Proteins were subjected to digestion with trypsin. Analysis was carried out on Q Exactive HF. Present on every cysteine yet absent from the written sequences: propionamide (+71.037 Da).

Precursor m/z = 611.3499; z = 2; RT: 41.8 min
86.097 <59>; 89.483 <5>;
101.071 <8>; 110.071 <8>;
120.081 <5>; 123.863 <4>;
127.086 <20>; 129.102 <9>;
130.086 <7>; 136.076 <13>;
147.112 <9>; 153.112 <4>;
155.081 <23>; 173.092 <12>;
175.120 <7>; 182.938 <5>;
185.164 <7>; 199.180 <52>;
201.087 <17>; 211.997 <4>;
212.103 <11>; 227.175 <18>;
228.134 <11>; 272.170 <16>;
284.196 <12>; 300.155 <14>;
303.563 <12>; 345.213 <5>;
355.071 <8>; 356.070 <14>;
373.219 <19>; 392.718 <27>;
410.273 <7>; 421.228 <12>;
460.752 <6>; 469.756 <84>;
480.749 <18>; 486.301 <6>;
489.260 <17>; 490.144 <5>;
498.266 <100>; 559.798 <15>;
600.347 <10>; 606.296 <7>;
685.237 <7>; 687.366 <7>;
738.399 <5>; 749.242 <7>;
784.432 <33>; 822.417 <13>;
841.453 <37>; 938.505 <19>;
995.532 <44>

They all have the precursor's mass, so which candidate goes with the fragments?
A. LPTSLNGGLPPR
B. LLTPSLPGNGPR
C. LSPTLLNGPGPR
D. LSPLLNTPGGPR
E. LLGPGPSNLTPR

Answer: E
Matches among the b and y ions: 2 for A, 5 for B, 2 for C, 2 for D and 15 for E.

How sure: almost certain, 99%
Identified fragments: 175.120 [y1], 272.170 [y2], 373.219 [y3], 486.301 [y4], 600.347 [y5], 784.432 [y7], 392.718 [y7++], 841.453 [y8], 421.228 [y8++], 938.505 [y9], 469.756 [y9++], 995.532 [y10], 498.266 [y10++], 227.175 [b2], 284.196 [b3], 460.752 [y9-H2O++], 489.260 [y10-H2O++], 199.180 [a2], 127.086 [int. GP-CO], 155.081 [int. GP], 212.103 [int. GPG], 228.134 [int. NL], 86.097 [L/I immonium]